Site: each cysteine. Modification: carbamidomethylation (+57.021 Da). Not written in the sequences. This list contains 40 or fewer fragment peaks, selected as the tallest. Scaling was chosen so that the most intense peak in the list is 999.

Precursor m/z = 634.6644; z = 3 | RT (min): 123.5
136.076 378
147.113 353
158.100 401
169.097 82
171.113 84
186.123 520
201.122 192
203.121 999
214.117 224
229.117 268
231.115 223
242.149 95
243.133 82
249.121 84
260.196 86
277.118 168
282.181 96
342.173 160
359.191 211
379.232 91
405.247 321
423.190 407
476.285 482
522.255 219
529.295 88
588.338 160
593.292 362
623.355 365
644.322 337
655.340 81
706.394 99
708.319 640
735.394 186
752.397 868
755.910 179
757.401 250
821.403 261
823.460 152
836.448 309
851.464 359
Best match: MVPPPLAFEVLDAVM[Oxidation]EK
Est. probability: 0.99
Next best: none in contention
PTMs: oxidation on M15
Chemical formula: C87H140N18O25S2
Bond coverage: 8 of 16
Measured neutral mass: 1900.971 Da
Residues the ladder does not order: M1-V2, P3-A7, F8-V10, M15-E16
Peak identities: y1 at 147.113, a2 at 203.121, b2 at 231.115, internal PLA at 282.181, y3-CH4SO at 359.191, internal PPLA at 379.232, internal PPPL at 405.247, y3 at 423.190, internal PPPLA at 476.285, y4 at 522.255, y5-CH4SO at 529.295, y5 at 593.292, internal PPPLAF at 623.355, y6-CH4SO at 644.322, internal PPLAFE at 655.340, b7 at 706.394, y6 at 708.319, y7-CH4SO at 757.401, y7 at 821.403

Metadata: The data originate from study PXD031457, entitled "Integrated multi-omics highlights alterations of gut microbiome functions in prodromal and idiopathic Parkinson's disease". Conditions of this sample: organism: human gut metagenome; material: feces. Enzyme: trypsin. The mass spectrometer used for acquisition was Q Exactive HF.